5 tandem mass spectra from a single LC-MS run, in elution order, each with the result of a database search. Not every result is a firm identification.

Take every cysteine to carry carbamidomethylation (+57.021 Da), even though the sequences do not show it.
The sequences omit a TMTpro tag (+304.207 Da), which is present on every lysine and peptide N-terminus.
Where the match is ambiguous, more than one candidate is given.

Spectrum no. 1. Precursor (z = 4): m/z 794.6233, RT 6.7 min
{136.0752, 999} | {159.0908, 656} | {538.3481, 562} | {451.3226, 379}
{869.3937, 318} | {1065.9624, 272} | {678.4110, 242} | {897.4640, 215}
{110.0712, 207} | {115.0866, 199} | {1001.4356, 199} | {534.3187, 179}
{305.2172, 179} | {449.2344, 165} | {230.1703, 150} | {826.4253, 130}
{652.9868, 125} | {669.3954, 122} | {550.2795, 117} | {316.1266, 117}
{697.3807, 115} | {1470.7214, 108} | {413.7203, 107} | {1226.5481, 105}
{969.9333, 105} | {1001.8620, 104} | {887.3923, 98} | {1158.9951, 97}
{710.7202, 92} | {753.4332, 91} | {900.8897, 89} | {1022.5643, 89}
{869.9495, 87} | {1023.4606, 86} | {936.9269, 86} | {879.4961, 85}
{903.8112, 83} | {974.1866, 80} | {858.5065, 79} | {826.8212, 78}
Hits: {"TQYEAMASSN(deam)M(ox)HEAEEWYRSK via the M+2 peak": 0.75}
Peak assignments: imm. Y = 136.08; imm. W = 159.09; y2 = 538.35; y1 = 451.32; b16^2 = 1065.96; b5 = 897.46; imm. H = 110.07; b15^2 = 1001.44; b2 = 534.32; intact tag = 305.22; b4 = 826.43; a3 = 669.40; EW internal = 316.13; b3 = 697.38; b17^2 = 1159.00

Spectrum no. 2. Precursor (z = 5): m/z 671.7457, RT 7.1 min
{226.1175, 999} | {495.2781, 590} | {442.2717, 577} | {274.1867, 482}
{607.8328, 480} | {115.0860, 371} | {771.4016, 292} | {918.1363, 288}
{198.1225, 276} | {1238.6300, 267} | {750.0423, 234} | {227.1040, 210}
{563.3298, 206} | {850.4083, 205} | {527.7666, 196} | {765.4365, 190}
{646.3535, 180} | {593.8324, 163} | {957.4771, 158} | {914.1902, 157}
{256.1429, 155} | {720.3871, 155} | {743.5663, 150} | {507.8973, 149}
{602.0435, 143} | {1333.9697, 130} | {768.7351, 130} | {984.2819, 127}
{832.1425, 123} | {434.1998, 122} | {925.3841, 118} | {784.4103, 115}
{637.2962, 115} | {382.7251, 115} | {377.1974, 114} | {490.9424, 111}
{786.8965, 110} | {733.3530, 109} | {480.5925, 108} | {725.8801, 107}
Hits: {"HPPQPQPQPQPQPQPEPSPWGPLDDVR via the M+1 peak": 0.90}
Mods: only the fixed ones; Molecular formula: C145[13C]7H226N40[15N]2O44; Species: Homo sapiens
Peak assignments: b6^2 = 495.28; b1 = 442.27; y2 = 274.19; b8^2 = 607.83; y7 = 771.40; y11 = 1238.63; y9^2 = 527.77; y8 = 957.48; b10^2 = 720.39; b4^2 = 382.73; y7-H2O^2 = 377.20

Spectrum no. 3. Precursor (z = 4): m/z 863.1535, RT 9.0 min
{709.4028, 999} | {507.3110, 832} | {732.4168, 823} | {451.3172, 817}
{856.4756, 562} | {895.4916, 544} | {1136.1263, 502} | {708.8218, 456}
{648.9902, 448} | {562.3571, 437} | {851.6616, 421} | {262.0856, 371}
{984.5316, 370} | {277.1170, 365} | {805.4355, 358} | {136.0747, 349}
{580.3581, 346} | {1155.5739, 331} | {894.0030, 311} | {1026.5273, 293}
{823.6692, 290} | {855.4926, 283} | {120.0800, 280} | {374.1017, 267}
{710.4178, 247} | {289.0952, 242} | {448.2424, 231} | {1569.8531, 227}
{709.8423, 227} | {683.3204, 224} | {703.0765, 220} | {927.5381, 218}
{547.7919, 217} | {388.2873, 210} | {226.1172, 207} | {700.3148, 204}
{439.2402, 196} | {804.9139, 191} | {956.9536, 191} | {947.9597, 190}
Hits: {"TTPQYMENM(ox)EQVFEQCQQFEEK via the M+1 peak": 0.90}
Mods: oxidation on M9; Molecular formula: C136[13C]14H228N32[15N]4O50S3; Species: Homo sapiens
Peak assignments: y3 = 709.40; b2 = 507.31; b4 = 732.42; y1 = 451.32; y4 = 856.48; b5 = 895.49; y2-H2O = 562.36; NM(ox) internal = 262.09; y5 = 984.53; FE internal = 277.12; imm. Y = 136.07; y2 = 580.36; b7 = 1155.57; b6 = 1026.53; imm. F = 120.08; QC internal = 289.10; y6-H2O^2 = 547.79; PQ internal = 226.12

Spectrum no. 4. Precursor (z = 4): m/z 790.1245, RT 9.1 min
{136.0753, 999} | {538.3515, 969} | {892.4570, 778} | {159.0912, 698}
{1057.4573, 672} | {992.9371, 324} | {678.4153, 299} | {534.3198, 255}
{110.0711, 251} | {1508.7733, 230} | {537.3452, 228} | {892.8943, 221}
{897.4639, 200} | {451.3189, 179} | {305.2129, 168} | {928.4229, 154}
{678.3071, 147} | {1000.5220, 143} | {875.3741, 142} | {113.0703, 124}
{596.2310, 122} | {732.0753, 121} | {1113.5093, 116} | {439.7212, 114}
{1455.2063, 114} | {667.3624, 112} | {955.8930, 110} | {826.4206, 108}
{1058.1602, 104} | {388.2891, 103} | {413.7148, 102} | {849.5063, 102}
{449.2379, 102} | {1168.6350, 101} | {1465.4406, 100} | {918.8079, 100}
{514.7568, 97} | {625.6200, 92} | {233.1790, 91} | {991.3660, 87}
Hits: {"TQYEAMASSNMHEAEEWYRSK via the M+1 peak": 0.75, "TQYEAMASSN(deam)MHEAEEWYRSK": 0.10}
Deamidation and a 13C precursor both add about 1 Da.
Species: Homo sapiens
Peak assignments, taking the likeliest candidate: imm. Y = 136.08; y2 = 538.35; imm. W = 159.09; b16^2 = 1057.46; b15^2 = 992.94; b2 = 534.32; imm. H = 110.07; b13^2 = 892.89; b5 = 897.46; y1 = 451.32; intact tag = 305.21; b14^2 = 928.42; b4 = 826.42

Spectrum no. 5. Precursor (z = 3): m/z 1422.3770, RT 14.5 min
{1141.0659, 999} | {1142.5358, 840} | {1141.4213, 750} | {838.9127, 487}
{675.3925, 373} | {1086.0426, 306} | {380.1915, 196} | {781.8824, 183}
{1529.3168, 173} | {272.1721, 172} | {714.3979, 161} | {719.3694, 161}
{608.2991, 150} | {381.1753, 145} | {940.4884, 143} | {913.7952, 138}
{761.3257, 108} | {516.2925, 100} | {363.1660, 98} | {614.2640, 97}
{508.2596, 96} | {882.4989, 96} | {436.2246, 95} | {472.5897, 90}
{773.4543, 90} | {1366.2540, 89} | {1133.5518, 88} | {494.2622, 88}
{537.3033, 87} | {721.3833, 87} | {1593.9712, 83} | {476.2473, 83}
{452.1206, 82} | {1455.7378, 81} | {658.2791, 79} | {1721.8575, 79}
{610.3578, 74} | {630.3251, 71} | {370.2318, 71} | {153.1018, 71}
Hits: {"GLAEPGSFLDYPSTEPQPGPELPPGDGALEPETPMLPR via the M+2 peak": 0.60}
Peak assignments: y22-NH3^2 = 1141.07; y16^2 = 838.91; b4 = 675.39; PQPG internal = 380.19; y15-NH3^2 = 781.88; y2 = 272.17; y6 = 714.40; PGPE internal = 381.18; y8 = 940.49; y4 = 516.29; b14-H2O = 1721.86

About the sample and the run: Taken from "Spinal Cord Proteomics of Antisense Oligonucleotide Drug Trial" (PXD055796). In terms of species, the sample is from Homo sapiens. Sample details: run type: fraction series; material: spinal cord tissue; extract: high-pH reversed-phase peptide fraction; fraction: 58. Digestion protease: trypsin. These are HCD spectra acquired on Orbitrap Astral.